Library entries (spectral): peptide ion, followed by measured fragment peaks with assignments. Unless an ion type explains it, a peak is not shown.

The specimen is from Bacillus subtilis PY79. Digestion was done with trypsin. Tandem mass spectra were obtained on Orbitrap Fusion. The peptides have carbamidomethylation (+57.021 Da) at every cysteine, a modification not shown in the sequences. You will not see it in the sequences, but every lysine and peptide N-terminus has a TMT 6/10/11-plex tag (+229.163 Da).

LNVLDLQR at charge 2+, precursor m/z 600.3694
[175.120]=20 "y_1"
[230.171]=53 "cleaved tag"
[286.152]=5 "y_2-NH3"
[315.261]=11 "a_1"
[343.256]=11 "b_1"
[416.263]=39 "y_3"
[457.299]=14 "b_2"
[528.374]=7 "a_3"
[556.368]=19 "b_3"
[669.453]=9 "b_4"
[743.445]=5 "y_6"
[784.480]=67 "b_5"
[857.487]=14 "y_7"
[897.564]=8 "b_6"
[1199.735]=100 "precursor"
Est. probability: 0.99

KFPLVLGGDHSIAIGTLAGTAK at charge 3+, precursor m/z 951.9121
[110.072]=15 "H immonium"
[230.171]=25 "cleaved tag"
[376.277]=16 "y_1"
[447.314]=10 "y_2"
[587.430]=20 "b_1"
[605.384]=22 "y_4"
[676.421]=23 "y_5"
[706.504]=10 "a_2"
[734.499]=21 "b_2"
[789.506]=9 "y_6"
[890.553]=8 "y_7"
[916.642]=20 "a_4"
[944.635]=37 "b_4"
[947.574]=31 "y_8"
[1043.703]=42 "b_5"
[1060.658]=11 "y_9"
[1131.695]=13 "y_10"
[1156.790]=23 "b_6"
[1213.811]=10 "b_7"
[1270.830]=9 "b_8"
[1385.858]=100 "b_9"
[1494.924]=28 "a_10"
[1522.918]=37 "b_10"
[1581.956]=21 "a_11"
[1591.940]=37 "b_11-H2O"
[1609.951]=45 "b_11"
[1695.040]=9 "a_12"
[1705.023]=11 "b_12-H2O"
[1723.037]=9 "b_12"
[1794.072]=14 "b_13"
Est. probability: 0.99

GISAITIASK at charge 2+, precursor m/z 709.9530
[230.171]=30 "cleaved tag"
[287.193]=10 "b_1"
[372.282]=9 "a_2"
[376.277]=13 "y_1"
[400.277]=8 "b_2"
[463.310]=10 "y_2"
[487.310]=11 "b_3"
[530.352]=6 "a_4"
[534.347]=13 "y_3"
[558.347]=21 "b_4"
[643.436]=4 "a_5"
[647.432]=7 "y_4"
[671.432]=15 "b_5"
[748.479]=14 "y_5"
[754.469]=6 "b_6-H2O"
[772.479]=18 "b_6"
[861.564]=6 "y_6"
[867.553]=6 "b_7-H2O"
[885.563]=8 "b_7"
[932.599]=5 "y_7"
[956.601]=9 "b_8"
[1019.633]=10 "y_8"
[1418.902]=100 "precursor"
Est. probability: 0.99

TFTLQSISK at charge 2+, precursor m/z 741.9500
[230.171]=61 "cleaved tag"
[303.224]=9 "a_1"
[331.219]=22 "b_1"
[376.277]=18 "y_1"
[450.293]=7 "a_2"
[463.310]=27 "y_2"
[478.288]=15 "b_2"
[551.340]=6 "a_3"
[561.325]=5 "b_3-H2O"
[576.395]=9 "y_3"
[579.336]=28 "b_3"
[663.426]=29 "y_4"
[674.412]=5 "b_4-H2O"
[692.421]=14 "b_4"
[732.950]=5 "precursor-H2O++"
[774.462]=8 "y_5-NH3"
[791.485]=23 "y_5"
[820.480]=22 "b_5"
[879.514]=5 "a_6"
[889.501]=9 "b_6-H2O"
[904.570]=12 "y_6"
[907.511]=17 "b_6"
[1002.584]=7 "b_7-H2O"
[1005.617]=11 "y_7"
[1020.595]=5 "b_7"
[1107.628]=6 "b_8"
[1152.683]=12 "y_8"
[1482.899]=100 "precursor"
Est. probability: 0.99